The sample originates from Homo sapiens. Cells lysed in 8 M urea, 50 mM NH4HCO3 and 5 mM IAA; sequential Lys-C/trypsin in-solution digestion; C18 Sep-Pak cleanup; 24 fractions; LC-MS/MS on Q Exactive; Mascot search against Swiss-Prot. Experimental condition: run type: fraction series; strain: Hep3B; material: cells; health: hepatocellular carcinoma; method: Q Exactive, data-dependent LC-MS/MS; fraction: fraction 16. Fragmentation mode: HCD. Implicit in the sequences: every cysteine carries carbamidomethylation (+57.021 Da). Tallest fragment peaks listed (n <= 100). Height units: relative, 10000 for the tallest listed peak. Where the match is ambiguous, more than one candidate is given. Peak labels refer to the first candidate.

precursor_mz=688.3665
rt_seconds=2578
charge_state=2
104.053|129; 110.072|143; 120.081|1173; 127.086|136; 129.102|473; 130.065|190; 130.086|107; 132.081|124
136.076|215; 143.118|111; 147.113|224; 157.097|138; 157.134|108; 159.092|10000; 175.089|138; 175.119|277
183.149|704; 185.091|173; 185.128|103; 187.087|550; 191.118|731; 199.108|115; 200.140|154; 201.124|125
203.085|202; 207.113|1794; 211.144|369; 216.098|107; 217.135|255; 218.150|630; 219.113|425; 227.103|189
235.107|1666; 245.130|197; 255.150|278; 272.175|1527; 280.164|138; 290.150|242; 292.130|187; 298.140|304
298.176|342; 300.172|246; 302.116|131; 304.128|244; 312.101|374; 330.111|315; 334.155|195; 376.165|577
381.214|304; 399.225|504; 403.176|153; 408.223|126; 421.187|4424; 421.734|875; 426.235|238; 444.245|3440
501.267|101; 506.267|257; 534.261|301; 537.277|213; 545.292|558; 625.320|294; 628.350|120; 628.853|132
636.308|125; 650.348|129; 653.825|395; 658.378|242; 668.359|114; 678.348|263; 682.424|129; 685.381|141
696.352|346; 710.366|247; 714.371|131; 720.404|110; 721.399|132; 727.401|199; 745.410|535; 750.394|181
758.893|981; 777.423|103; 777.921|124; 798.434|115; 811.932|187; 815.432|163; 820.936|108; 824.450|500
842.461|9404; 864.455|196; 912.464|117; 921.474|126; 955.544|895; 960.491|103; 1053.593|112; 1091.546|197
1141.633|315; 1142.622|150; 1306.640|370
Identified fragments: {"147.11": "y1 +K", "218.15": "y2 +A", "444.25": "y4 +PE", "545.29": "y5 +T", "658.38": "y6 +L", "745.41": "y7 +S", "842.46": "y8 +P", "421.73": "y8^2", "955.54": "y9 +I", "1141.63": "y10 +W", "235.11": "b2 +SF", "421.19": "b3 +W", "129.10": "y1-H2O", "130.09": "y1-NH3", "200.14": "y2-H2O", "201.12": "y2-NH3", "426.24": "y4-H2O", "727.40": "y7-H2O", "824.45": "y8-H2O", "403.18": "b3-H2O", "207.11": "a2", "157.10": "int(PS-CO)", "183.15": "int(IP-CO)", "185.09": "int(PS)", "199.11": "int(TP)", "211.14": "int(IP)", "227.10": "int(PE)", "272.18": "int(WI-CO)", "280.16": "int(IPS-H2O)", "298.14": "int(PEA)", "298.18": "int(IPS)", "300.17": "int(WI)", "334.16": "int(FW)", "399.23": "int(PSLT)", "625.32": "int(PSLTPE)", "120.08": "imm(F)", "159.09": "imm(W)"}
Match: SFWIPSLTPEAK
Posterior probability: 99%
Modifications: none | Calculated mass: 1374.7184 Da | Mass error: +0.1 ppm | Share of listed intensity explained: 76% | Species: Homo sapiens | Measured neutral mass: 1374.718 Da | Residues whose order the peaks leave open: S1-F2, P9-E10